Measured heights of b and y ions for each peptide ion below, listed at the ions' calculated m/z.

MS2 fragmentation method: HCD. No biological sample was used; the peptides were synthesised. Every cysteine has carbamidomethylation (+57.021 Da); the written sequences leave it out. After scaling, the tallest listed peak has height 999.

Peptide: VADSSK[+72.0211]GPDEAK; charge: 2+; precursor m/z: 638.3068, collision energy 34
147.113 434 y1
171.113 411 b2
218.150 185 y2
286.140 179 b3
347.193 48 y3
373.172 56 b4
462.219 45 y4
559.272 259 y5
616.294 999 y6
816.410 360 y7
903.442 290 y8
990.474 357 y9
1105.501 585 y10
1176.538 270 y11

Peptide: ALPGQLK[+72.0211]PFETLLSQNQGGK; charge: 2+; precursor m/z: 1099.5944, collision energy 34
147.113 98 y1
185.128 55 b2
261.156 160 y3
389.214 67 y4
467.261 67 b5
503.257 188 y5
631.316 112 y6
718.348 456 y7
780.461 90 b7
809.925 69 y14(2+)
831.432 195 y8
944.516 88 y9
1007.534 53 y18(2+)
1045.564 184 y10
1174.606 91 y11
1418.727 999 y13
1618.844 165 y14
1731.928 68 y15

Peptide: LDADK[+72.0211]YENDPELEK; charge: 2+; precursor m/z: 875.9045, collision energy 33
147.113 999 y1
229.118 149 b2
276.155 88 y2
300.155 238 b3
389.239 93 y3
615.298 42 b5
615.335 370 y5
844.405 688 y7
973.447 144 y8
1136.511 161 y9

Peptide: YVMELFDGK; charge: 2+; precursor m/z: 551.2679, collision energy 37
147.113 110 y1
204.134 999 y2
263.139 679 b2
319.161 969 y3
394.180 30 b3
466.230 819 y4
579.314 619 y5
708.356 330 y6
839.397 879 y7
938.465 120 y8

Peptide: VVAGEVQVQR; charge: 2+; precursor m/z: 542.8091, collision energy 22
175.119 50 y1
199.144 709 b2
270.181 160 b3
303.178 70 y2
327.203 30 b4
402.246 70 y3
408.222 10 y7(2+)
443.741 430 y8(2+)
456.245 100 b5
493.275 120 y9(2+)
530.305 170 y4
555.314 60 b6
629.373 180 y5
683.372 30 b7
758.416 60 y6
782.441 30 b8
815.437 260 y7
886.474 999 y8
910.499 20 b9
985.543 20 y9

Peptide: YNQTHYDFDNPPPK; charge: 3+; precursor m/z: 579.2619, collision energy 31
147.113 40 y1
171.113 60 y3(2+)
219.639 120 y4(2+)
244.166 270 y2
278.114 240 b2
341.218 729 y3
406.172 30 b3
438.271 999 y4
552.314 240 y5
592.736 40 b9(2+)
615.283 320 y10(2+)
644.279 90 b5
649.757 40 b10(2+)
665.807 220 y11(2+)
667.341 130 y6
729.836 130 y12(2+)
786.857 749 y13(2+)
814.409 180 y7
922.369 40 b7
929.436 270 y8
1092.500 360 y9
1184.464 50 b9
1229.559 120 y10
1298.507 30 b10
1330.606 60 y11

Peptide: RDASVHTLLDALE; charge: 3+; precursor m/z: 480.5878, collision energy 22
148.060 310 y1
261.145 40 y2
384.193 20 b7(2+)
440.735 40 b8(2+)
497.277 50 b9(2+)
554.791 320 b10(2+)
590.309 999 b11(2+)
646.852 150 b12(2+)